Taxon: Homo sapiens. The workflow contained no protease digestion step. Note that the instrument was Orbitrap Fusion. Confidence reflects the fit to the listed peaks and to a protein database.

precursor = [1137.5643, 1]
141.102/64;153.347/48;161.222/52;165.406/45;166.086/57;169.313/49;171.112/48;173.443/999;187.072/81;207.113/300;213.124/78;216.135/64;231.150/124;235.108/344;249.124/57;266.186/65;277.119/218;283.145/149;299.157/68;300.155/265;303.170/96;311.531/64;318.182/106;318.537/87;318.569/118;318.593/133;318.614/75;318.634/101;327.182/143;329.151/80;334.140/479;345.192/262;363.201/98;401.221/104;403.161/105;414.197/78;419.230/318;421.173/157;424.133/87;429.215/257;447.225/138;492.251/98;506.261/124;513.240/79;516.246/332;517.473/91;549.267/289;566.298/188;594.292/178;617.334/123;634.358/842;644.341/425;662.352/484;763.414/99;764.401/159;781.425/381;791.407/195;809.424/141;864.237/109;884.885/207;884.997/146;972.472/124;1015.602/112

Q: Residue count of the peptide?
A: Length: 9 residues.

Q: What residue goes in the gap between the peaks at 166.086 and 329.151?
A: Measured gap 163.065 versus residue mass 163.063: a match to tyrosine (Y).

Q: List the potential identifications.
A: KSFEGLFYF [0.99]

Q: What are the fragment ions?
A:
- y1, 166.09
- b2, 216.14
- y2, 329.15
- b3, 363.20
- b4, 492.25
- b5, 549.27
- a6, 634.36
- b6-H2O, 644.34
- b6, 662.35
- a7, 781.43
- b7-H2O, 791.41
- b7, 809.42
- b8, 972.47

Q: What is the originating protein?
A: Clathrin heavy chain 1 (CLTC, Q00610), residues 706 to 714.

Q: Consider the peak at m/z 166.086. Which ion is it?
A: The m/z 166.086 peak is y1, meaning the last residue (F), charge 1+.

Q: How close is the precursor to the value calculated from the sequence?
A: The mass error is +2.4 ppm, as the calculated m/z is 1137.5615.